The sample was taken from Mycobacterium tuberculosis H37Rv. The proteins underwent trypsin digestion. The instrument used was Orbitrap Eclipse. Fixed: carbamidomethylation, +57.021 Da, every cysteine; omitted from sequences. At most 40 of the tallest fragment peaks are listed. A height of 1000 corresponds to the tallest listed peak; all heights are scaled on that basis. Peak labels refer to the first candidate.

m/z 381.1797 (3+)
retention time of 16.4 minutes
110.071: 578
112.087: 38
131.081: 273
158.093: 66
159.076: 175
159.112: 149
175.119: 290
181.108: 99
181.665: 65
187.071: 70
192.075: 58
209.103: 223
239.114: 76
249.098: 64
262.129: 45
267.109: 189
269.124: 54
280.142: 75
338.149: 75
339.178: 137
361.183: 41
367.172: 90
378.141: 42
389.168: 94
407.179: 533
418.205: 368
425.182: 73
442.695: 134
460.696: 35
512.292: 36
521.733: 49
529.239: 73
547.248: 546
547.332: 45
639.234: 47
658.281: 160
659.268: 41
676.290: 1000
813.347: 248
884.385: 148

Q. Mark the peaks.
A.
175.119	y1
361.183	y3
418.205	y4
547.248	y5
676.290	y6
813.347	y7
407.179	y7(2+)
884.385	y8
442.695	y8(2+)
521.733	y10(2+)
158.093	y1-NH3
529.239	y5-H2O
658.281	y6-H2O
659.268	y6-NH3
159.112	a2
131.081	int SA-CO
159.076	int SA
181.108	int AH-CO
187.071	int EG
209.103	int AH
239.114	int HE-CO
249.098	int HE-H2O
267.109	int HE
280.142	int AAH
338.149	int AHE
367.172	int SAAH
110.071	immonium H
112.087	immonium R-NH3

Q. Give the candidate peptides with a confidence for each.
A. VSAAHEEGGER
Confidence: confident

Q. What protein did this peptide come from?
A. Glutamate synthase [NADPH] small chain (gltD, P9WN19), residues 342 to 352.

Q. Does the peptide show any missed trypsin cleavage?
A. None.

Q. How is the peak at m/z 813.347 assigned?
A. m/z 813.347 corresponds to y7, i.e. the last 7 residues (HEEGGER), charge 1+.